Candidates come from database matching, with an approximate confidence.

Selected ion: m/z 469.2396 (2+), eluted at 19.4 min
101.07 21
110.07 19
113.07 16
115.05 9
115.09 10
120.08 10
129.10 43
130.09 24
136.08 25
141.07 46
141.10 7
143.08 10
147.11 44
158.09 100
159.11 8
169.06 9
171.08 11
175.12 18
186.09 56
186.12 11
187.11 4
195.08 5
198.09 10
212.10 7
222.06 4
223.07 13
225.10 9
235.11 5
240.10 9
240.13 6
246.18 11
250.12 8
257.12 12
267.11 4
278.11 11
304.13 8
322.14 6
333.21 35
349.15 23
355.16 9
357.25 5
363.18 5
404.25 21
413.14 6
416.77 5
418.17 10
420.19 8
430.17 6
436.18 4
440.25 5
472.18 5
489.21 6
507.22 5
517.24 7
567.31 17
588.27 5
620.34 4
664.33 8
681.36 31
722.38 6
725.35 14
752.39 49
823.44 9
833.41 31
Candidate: NAANYASVK
Confidence: 99%
Mods: none
Formula: C40H64N12O14
Error: -2.0 ppm
Intensity explained: 63%
Measured neutral mass: 936.465 Da
Stretches of unproven order: none
Fragment assignments: [(147.11, "y1 +K"), (246.18, "y2 +V"), (333.21, "y3 +S"), (404.25, "y4 +A"), (567.31, "y5 +Y"), (681.36, "y6 +N"), (752.39, "y7 +A"), (823.44, "y8 +A"), (186.09, "b2 +NA"), (257.12, "b3 +A"), (129.10, "y1-H2O"), (130.09, "y1-NH3"), (664.33, "y6-NH3"), (169.06, "b2-NH3"), (240.10, "b3-NH3"), (158.09, "a2"), (115.09, "AA-CO internal"), (143.08, "AA internal"), (159.11, "SV-CO internal"), (187.11, "SV internal"), (235.11, "YA internal"), (250.12, "NY-CO internal"), (278.11, "NY internal"), (304.13, "YAS-H2O internal"), (322.14, "YAS internal"), (349.15, "ANY internal"), (420.19, "AANY internal"), (436.18, "NYAS internal"), (136.08, "imm. Y")]

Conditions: The sample was sourced from Homo sapiens. Conditions of this sample: material: liver tissue; method: LC-MS/MS, Q Exactive HF. Spectra were acquired by HCD fragmentation.